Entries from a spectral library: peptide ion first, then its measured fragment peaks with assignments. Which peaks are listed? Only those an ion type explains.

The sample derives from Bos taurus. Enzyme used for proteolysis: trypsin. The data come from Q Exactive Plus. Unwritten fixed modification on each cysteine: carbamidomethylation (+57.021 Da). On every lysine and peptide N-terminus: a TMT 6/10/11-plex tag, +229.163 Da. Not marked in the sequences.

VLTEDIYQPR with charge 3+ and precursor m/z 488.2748
102.055	38	E immonium
112.087	10	R-17 immonium
136.075	100	Y immonium
158.092	16	y1-17
175.119	42	y1
230.170	60	intact tag
255.144	43	y2-17
272.171	46	y2
292.128	10	int YQ
301.243	23	a1
329.238	59	b1
383.202	7	y3-17
400.228	25	y3
442.322	46	b2
525.360	26	b3-18
543.369	23	b3
563.293	85	y4
672.413	15	b4
676.376	15	y5
787.439	70	b5
791.404	16	y6
Certainty: firm

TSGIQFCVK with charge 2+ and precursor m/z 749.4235
120.081	10	F immonium
230.170	100	intact tag
303.223	9	a1
331.217	23	b1
376.275	48	y1
418.249	11	b2
475.271	22	b3
475.344	12	y2
560.358	14	a4
588.355	13	b4
635.373	15	y3
716.412	18	b5
782.441	15	y4
863.478	9	b6
910.502	9	y5
1023.507	10	b7
1167.646	10	y8
Certainty: good

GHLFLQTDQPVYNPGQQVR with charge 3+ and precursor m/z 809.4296
101.071	35	Q immonium
110.071	50	H immonium
120.081	56	F immonium
136.075	23	Y immonium
169.133	46	int PV-28
175.118	30	y1
197.128	27	int PV
230.170	89	intact tag
242.149	13	int LQ
269.169	27	b3^2+
283.140	13	int PGQ
342.704	50	b4^2+
399.246	20	b5^2+
424.250	80	b2
463.276	27	b6^2+
509.340	18	a3
537.334	85	b3
571.314	27	b8^2+
626.829	15	b9-17^2+
635.339	21	b9^2+
797.485	47	b5
925.546	22	b6
961.481	64	y8
1060.551	22	y9
1141.607	21	b8
1157.605	100	y10
1269.664	21	b9
Certainty: firm

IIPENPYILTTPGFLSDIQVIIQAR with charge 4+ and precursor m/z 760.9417
101.071	7	Q immonium
120.081	28	F immonium
136.076	13	Y immonium
155.081	27	int PG
158.092	6	y1-17
175.119	15	y1
230.170	18	intact tag
233.128	27	int PY-28
242.149	10	int IQ
246.156	9	y2
261.122	10	int PY
302.150	24	int PGF
341.145	12	int PEN
343.253	22	b1
374.211	17	y3
415.234	7	int PGFL
456.338	47	b2
487.298	21	y4
600.381	30	y5
617.289	11	int PGFLSD
682.433	22	b4
699.449	23	y6
768.476	7	a5
796.476	100	b5
827.511	31	y7
940.583	10	y8
1055.607	10	y9
1056.587	16	b7
1142.649	16	y10
Certainty: good